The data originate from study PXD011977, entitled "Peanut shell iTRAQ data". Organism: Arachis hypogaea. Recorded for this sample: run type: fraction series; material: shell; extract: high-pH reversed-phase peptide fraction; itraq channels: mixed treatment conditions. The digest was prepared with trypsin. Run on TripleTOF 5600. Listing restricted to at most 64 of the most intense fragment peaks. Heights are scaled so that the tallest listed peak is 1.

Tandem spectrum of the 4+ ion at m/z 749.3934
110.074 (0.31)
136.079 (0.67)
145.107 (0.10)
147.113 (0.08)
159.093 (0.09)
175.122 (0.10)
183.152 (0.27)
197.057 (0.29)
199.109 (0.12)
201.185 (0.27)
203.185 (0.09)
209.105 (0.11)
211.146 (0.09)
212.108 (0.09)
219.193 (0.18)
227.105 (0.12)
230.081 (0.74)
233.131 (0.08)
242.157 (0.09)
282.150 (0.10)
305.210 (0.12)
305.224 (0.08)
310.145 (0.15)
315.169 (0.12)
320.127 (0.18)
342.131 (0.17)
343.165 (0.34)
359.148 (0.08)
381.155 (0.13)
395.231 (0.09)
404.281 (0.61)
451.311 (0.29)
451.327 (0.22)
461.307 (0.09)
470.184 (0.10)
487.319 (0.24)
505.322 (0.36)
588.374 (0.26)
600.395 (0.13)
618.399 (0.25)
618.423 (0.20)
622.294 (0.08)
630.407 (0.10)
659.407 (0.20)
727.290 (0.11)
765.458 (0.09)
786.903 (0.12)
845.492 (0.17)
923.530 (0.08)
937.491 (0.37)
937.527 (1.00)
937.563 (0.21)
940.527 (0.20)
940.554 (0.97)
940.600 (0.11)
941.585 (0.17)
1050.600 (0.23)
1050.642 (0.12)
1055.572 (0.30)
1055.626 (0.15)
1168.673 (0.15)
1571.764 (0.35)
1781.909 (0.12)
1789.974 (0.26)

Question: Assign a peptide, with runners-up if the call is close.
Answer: {"[+304.2054]-VTIFGDIYPLPEDQQEWAHK[+304.2054]": "99%"}

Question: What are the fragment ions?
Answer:
| m/z | ion |
|---|---|
| 451.311 | y1 |
| 588.374 | y2 |
| 659.407 | y3 |
| 845.492 | y4 |
| 1571.764 | y10 |
| 1781.909 | y12 |
| 404.281 | b1 |
| 505.322 | b2 |
| 618.423 | b3 |
| 937.527 | b6 |
| 1050.600 | b7 |
| 487.319 | b2-H2O |
| 600.395 | b3-H2O |
| 470.184 | internal PEDQ |
| 727.290 | internal PEDQQE |
| 110.074 | imm. H |
| 159.093 | imm. W |
| 305.210 | whole tag |

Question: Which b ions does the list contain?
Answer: b1, b2, b3, b6 and b7.

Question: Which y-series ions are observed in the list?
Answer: y1, y2, y3, y4, y10 and y12.